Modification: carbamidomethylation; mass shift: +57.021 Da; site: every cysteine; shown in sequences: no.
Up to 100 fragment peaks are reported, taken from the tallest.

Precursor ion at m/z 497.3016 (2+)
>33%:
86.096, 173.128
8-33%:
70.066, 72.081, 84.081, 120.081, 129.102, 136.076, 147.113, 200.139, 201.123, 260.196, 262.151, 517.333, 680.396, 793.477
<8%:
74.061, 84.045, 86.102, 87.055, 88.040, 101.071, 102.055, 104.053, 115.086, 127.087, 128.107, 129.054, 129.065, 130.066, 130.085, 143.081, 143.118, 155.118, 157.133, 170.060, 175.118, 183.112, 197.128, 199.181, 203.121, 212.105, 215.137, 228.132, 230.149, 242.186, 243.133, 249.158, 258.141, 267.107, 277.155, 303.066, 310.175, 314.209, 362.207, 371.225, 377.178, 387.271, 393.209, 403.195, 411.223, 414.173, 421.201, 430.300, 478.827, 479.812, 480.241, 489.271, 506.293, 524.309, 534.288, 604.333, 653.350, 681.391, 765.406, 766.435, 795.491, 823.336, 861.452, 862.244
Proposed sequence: SILYSGIIK (0.99)
Precursor mass error: -2.0 ppm
Backbone bonds with an ion: 6 of 8
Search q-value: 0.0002
Source protein: tRNA (34-2'-O)-methyltransferase regulator RTT10 (RTT10, Q08924)
Precursor neutral mass: 992.589 Da
Residues whose order the peaks leave open: S1-I2, G6-I7
Peak annotations:
mz,ion
147.11,y1
260.20,y2
430.30,y4
517.33,y5
680.40,y6
793.48,y7
201.12,b2
314.21,b3
129.10,y1-H2O
130.09,y1-NH3
242.19,y2-H2O
183.11,b2-H2O
173.13,a2
249.16,internal LY-CO
277.16,internal LY
371.23,internal SGII
84.08,imm(K-NH3)
86.10,imm(L/I)
136.08,imm(Y)

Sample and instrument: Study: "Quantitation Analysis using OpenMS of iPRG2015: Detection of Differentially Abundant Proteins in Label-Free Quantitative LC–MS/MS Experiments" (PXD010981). The sample was sourced from Saccharomyces cerevisiae. Sample details: strain: S288c (ATCC 204508); material: tryptic digest of whole cells with spiked-in protein digests; spike-in mixture: sample 1. The enzyme used for digestion was trypsin. These are HCD spectra acquired on Q Exactive.